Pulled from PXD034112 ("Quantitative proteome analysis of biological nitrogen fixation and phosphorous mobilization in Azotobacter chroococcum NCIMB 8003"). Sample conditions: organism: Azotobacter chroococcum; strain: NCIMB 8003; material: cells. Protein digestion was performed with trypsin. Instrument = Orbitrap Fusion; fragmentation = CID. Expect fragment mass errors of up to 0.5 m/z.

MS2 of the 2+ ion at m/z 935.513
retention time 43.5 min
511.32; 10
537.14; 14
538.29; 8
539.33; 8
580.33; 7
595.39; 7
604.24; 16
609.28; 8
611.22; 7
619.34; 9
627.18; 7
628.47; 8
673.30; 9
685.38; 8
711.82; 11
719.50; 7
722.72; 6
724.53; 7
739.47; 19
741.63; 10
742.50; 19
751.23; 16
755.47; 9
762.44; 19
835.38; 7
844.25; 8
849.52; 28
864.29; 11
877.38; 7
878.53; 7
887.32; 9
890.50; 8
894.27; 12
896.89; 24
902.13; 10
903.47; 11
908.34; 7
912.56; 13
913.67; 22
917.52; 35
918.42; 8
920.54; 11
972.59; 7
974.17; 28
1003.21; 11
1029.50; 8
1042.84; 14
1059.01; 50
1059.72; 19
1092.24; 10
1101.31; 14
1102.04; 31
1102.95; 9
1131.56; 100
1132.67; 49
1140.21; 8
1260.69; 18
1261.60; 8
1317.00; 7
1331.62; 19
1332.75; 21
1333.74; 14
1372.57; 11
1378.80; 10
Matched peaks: 1131.56 [y10+] | 1132.67 [y10+ iso1] | 849.52 [y7+] | 739.47 [b7+] | 1331.62 [y12+] | 762.44 [y6+] | 1260.69 [y11+] | 511.32 [a5+] | 1261.60 [y11+ iso1] | 539.33 [b5+]
Putative peptide: ALLQIAEPGQSPQPHQR
Confidence: 0.90
Close rivals: none in contention
Mods: none; Theoretical neutral mass: 1868.9857 Da; Share of listed intensity explained: 29%; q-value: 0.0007